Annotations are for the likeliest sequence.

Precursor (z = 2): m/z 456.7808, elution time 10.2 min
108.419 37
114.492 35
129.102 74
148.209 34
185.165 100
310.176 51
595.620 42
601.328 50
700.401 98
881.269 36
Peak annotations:
y2	310.176
y4	601.328
y5	700.401
y1-H2O	129.102
a2	185.165
Match: VIVYKYK
Conf.: very strong, 98%
Chemical formula: C46H73N9O10
Calculated mass: 911.5480 Da
Precursor mass error: -1.1 ppm
Intensity explained: 67%
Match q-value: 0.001
Species: Eubacterium maltosivorans
Precursor neutral mass: 911.547 Da
Order taken from the database: V1-I2, Y4-K5, Y6-K7

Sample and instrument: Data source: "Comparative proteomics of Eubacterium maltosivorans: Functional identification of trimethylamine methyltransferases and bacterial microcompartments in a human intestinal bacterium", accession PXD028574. The sample under study is from Eubacterium maltosivorans. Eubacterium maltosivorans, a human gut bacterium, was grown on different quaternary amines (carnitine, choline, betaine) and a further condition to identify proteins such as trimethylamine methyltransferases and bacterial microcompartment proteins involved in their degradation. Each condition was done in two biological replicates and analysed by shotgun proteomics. Recorded for this sample: material: cells; medium: basal medium with 2.5 g/L peptone and 2.5 g/L yeast extract; treatment: carnitine; dose: 20 mM; time: late exponential phase. The digesting enzyme was trypsin. Instrument = Orbitrap Exploris 480; fragmentation = HCD.